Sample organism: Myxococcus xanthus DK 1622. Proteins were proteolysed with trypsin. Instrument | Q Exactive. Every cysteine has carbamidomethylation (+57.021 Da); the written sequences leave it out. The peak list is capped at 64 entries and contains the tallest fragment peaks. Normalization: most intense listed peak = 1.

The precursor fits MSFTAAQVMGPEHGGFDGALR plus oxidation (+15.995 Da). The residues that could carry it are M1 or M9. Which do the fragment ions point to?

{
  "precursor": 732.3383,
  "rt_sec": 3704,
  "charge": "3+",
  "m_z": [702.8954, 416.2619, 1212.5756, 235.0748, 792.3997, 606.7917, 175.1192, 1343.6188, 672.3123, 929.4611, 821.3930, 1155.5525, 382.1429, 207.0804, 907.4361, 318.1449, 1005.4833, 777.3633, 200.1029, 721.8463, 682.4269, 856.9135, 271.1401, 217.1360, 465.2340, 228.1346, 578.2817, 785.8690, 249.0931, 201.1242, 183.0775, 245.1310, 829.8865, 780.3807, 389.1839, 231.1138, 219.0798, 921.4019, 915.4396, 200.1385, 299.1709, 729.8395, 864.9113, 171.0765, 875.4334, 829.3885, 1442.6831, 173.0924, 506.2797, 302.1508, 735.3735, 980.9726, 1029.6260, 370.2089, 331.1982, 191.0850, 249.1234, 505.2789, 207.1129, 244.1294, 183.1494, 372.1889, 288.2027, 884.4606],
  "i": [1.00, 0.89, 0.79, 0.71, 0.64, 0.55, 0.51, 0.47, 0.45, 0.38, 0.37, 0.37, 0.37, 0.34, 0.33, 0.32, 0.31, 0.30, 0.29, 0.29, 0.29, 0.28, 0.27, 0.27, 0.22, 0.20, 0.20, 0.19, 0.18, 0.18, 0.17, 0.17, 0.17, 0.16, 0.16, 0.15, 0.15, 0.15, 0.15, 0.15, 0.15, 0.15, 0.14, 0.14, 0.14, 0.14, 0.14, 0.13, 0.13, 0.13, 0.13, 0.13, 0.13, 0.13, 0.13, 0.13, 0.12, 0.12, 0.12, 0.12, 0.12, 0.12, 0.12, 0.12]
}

Modified at M1: M(+15.99)SFTAAQVMGPEHGGFDGALR. Looking at b2 at 235.0748, y13++ at 672.3123 and y13 at 1343.6188, the match is with M1, not with M9.

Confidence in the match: very strong
Marked peaks:
175.1192  y1 +R
288.2027  y2 +L
416.2619  y4 +GA
735.3735  y7 +GFD
792.3997  y8 +G
929.4611  y9 +H
465.2340  y9++
1155.5525  y11 +PE
578.2817  y11++
1212.5756  y12 +G
606.7917  y12++
1343.6188  y13 +M
672.3123  y13++
1442.6831  y14 +V
721.8463  y14++
785.8690  y15++ +Q
821.3930  y16++ +A
856.9135  y17++ +A
907.4361  y18++ +T
980.9726  y19++ +F
235.0748  b2 +M(+15.99)S
382.1429  b3 +F
777.3633  y15-NH3++
171.0765  b2-CH4SO
318.1449  b3-CH4SO
207.0804  a2
173.0924  internal TA
200.1029  internal AQ
200.1385  internal QV-CO
228.1346  internal QV
231.1138  internal FT-H2O
244.1294  internal TAA
249.1234  internal FT
271.1401  internal AAQ
299.1709  internal AQV
370.2089  internal AAQV
372.1889  internal TAAQ